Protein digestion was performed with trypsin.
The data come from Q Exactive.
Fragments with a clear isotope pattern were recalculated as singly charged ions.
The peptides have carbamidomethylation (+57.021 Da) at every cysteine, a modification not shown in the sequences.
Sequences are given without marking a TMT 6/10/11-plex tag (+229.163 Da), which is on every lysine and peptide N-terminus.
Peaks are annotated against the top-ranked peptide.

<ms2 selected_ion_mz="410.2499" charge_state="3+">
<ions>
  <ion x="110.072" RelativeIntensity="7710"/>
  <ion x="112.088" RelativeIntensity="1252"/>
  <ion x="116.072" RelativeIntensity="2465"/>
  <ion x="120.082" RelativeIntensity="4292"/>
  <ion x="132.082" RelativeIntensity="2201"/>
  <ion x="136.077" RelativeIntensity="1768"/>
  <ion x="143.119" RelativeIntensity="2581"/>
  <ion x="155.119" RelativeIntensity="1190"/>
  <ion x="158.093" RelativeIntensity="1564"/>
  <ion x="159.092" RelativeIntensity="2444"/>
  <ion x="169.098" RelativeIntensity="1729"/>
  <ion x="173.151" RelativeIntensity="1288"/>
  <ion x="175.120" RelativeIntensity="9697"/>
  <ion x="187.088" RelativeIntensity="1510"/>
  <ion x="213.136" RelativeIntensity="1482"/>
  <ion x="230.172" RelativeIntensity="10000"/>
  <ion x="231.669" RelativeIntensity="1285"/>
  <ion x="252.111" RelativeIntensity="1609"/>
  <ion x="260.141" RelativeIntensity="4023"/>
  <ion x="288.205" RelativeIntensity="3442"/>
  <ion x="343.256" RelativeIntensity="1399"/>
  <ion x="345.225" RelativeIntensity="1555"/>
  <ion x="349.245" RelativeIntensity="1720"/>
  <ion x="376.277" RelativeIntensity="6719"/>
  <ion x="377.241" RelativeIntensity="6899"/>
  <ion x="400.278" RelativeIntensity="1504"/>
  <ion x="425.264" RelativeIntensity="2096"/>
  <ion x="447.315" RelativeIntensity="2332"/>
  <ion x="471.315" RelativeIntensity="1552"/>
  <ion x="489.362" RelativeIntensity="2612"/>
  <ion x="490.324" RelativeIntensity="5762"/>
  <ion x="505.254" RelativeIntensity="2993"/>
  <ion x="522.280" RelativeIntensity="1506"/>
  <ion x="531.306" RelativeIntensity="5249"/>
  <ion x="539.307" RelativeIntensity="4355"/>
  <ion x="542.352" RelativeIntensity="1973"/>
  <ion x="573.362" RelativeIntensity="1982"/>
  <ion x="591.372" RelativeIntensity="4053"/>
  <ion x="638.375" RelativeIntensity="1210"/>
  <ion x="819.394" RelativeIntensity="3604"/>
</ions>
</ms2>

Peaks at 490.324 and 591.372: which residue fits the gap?
The interval measures 101.048 and matches threonine (T), residue mass 101.048.

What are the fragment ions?
175.120 is y1 +R | 288.205 is y2 +L | 425.264 is y3 +H | 213.136 is y3++ | 539.307 is y4 +N | 638.375 is y5 +V | 377.241 is b1 +F | 490.324 is b2 +I | 591.372 is b3 +T | 158.093 is y1-NH3 | 522.280 is y4-NH3 | 573.362 is b3-H2O | 349.245 is a1 | 252.111 is int(NH) | 110.072 is imm(H) | 112.088 is imm(R-NH3) | 120.082 is imm(F) | 230.172 is whole tag

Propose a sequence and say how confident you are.
FITVNHLR, secure

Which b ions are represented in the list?
b1, b2 and b3.

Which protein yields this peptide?
Probable GTP-binding protein EngB (engB, Q0K651), residues 10 to 17.